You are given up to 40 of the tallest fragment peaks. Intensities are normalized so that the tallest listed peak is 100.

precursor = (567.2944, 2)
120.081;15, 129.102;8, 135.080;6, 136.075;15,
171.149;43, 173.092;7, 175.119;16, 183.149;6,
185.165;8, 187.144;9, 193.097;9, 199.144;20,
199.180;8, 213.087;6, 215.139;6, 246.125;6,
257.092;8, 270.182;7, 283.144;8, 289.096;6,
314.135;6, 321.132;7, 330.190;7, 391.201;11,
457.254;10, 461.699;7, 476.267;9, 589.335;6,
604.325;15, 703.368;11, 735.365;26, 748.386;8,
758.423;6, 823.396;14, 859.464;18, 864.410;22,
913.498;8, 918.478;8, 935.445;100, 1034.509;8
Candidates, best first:
1. VVAEMQAVMR (firm)
Modified residues: none
Chemical formula: C47H84N14O14S2
Monoisotopic mass: 1132.5733 Da
Precursor mass error: +0.8 ppm
Cleavages seen: 7 of 9
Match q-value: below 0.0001
Protein: ESX-1 secretion system protein EccCb1 (eccCb1, P9WNB1)
Protein positions: 146-155
Protein's organism: Mycobacterium tuberculosis
Ion assignments:
171.15  a2
175.12  y1
199.14  b2
270.18  b3
476.27  y4
604.33  y5
735.37  y6
864.41  y7
935.45  y8
1034.51  y9

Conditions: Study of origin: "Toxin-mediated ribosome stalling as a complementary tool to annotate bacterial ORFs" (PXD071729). Sample organism: Mycobacterium tuberculosis H37Rv. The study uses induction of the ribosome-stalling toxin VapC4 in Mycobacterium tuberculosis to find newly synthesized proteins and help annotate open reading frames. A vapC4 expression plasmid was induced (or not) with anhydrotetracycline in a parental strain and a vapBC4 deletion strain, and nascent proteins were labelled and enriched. Protease for the digest: trypsin. Instrument of acquisition: Orbitrap Eclipse.